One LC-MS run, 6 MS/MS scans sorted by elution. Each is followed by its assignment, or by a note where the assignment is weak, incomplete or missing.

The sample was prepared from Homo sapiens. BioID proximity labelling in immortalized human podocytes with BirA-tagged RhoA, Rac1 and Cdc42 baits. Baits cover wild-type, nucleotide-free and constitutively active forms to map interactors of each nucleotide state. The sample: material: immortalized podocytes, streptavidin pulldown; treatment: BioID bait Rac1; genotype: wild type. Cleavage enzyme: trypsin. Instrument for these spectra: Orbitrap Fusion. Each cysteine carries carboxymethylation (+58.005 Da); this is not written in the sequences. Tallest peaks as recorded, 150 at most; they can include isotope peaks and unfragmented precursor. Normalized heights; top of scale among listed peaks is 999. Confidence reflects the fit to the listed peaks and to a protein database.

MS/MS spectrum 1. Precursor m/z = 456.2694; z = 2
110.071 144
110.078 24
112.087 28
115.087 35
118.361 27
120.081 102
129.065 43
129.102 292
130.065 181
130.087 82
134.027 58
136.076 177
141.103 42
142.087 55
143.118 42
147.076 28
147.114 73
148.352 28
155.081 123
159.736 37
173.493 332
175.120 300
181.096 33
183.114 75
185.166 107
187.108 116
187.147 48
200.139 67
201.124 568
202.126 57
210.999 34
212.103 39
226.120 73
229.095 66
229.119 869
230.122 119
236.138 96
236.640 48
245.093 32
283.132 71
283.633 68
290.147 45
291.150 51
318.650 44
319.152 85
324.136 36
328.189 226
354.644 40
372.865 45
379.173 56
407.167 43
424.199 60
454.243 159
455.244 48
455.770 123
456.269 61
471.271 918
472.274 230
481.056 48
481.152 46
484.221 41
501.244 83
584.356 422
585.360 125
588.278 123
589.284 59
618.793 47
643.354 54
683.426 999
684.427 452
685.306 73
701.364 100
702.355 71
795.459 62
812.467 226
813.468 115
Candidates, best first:
1. VEVLPQAR (confidence 99%)
Fragment annotation: 112.09 imm(R-NH3) | 175.12 y(1) | 201.12 a(2) | 202.13 a(2) iso1 | 226.12 internal PQ | 229.12 b(2) | 230.12 b(2) iso1 | 236.14 y(4)++ | 236.64 y(4)++ iso1 | 328.19 b(3) | 454.24 y(4)-NH3 | 455.24 y(4)-NH3 iso1 | 456.27 parent++ | 471.27 y(4) | 472.27 y(4) iso1 | 584.36 y(5) | 585.36 y(5) iso1 | 683.43 y(6) | 684.43 y(6) iso1 | 812.47 y(7) | 813.47 y(7) iso1

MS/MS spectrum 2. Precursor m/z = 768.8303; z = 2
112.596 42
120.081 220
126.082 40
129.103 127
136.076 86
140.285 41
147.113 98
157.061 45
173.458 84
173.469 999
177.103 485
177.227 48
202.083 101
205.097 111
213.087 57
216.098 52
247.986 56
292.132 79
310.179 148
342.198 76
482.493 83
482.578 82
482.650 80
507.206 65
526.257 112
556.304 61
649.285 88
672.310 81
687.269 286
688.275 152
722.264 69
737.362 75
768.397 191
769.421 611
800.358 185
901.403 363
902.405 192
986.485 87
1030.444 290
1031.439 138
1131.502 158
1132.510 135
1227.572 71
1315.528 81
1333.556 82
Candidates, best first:
1. GFSNTETLCSEYK (confidence 99%)
Fragment annotation: 120.08 imm(F) | 129.10 y(1)-H2O | 136.08 imm(Y) | 147.11 y(1) | 177.10 a(2) | 202.08 internal SN | 205.10 b(2) | 216.10 internal NT | 292.13 b(3) | 310.18 y(2) | 507.21 y(8)-NH3++ | 526.26 y(4) | 687.27 y(5) | 688.28 y(5) iso1 | 800.36 y(6) | 901.40 y(7) | 902.41 y(7) iso1 | 1030.44 y(8) | 1031.44 y(8) iso1 | 1131.50 y(9) | 1132.51 y(9) iso1 | 1315.53 y(11)-NH3

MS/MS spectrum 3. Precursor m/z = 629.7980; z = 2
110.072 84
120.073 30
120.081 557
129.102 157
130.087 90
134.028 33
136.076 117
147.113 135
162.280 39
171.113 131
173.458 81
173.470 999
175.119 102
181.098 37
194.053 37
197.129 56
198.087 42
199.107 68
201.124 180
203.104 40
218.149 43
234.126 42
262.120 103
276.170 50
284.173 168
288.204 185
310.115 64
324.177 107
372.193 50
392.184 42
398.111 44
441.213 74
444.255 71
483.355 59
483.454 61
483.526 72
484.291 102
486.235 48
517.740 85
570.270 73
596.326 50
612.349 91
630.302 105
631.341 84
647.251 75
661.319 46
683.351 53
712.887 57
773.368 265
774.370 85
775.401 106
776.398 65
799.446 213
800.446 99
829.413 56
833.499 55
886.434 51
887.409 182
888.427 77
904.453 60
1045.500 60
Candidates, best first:
1. [Gln->pyro-Glu]-QLFNCQSLHK (confidence 99%)
Fragment annotation: 110.07 imm(H) | 120.08 imm(F) | 129.10 y(1)-H2O | 130.09 y(1)-NH3 | 147.11 y(1) | 197.13 a(2) | 284.17 y(2) | 372.19 b(3) | 484.29 y(4) | 486.24 b(4) | 517.74 y(8)++ | 612.35 y(5) | 647.25 b(5) | 773.37 y(6) | 774.37 y(6) iso1 | 887.41 y(7)

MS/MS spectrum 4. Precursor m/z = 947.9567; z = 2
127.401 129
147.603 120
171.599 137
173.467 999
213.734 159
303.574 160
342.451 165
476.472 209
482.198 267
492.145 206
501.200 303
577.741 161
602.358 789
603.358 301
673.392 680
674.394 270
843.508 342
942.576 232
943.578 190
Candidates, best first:
1. [Acetyl]-SSNCTSTTAVAVAPLSASK (confidence 90%)
Fragment annotation: 492.15 b(4) | 602.36 y(6) | 603.36 y(6) iso1 | 673.39 y(7) | 674.39 y(7) iso1 | 843.51 y(9) | 942.58 y(10) | 943.58 y(10) iso1

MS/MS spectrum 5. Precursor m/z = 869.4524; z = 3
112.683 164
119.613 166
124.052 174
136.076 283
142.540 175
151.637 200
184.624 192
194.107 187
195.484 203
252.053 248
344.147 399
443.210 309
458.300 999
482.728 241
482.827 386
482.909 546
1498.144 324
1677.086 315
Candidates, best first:
1. DVEVLEGKPIYVDCFGNLVPLTK (confidence 60%)
Fragment annotation: 136.08 imm(Y) | 344.15 b(3) | 443.21 b(4) | 458.30 y(4)

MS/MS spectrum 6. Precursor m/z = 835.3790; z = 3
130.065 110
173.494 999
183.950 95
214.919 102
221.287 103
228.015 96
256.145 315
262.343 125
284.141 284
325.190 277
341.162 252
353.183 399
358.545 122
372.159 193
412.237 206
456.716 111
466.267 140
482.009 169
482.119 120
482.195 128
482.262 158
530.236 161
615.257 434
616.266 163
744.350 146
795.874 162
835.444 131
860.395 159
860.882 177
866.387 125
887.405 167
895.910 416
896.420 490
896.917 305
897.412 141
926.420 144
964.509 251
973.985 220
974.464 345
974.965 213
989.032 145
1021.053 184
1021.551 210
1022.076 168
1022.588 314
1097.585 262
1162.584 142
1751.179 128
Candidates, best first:
1. [Gln->pyro-Glu]-QYPWGVAEVENGEHCDFTILR (confidence 90%)
Fragment annotation: 372.16 b(3) | 615.26 b(5) | 616.27 b(5) iso1 | 795.87 y(13)++ | 860.40 y(14)++ | 887.41 y(15)-NH3++ | 895.91 y(15)++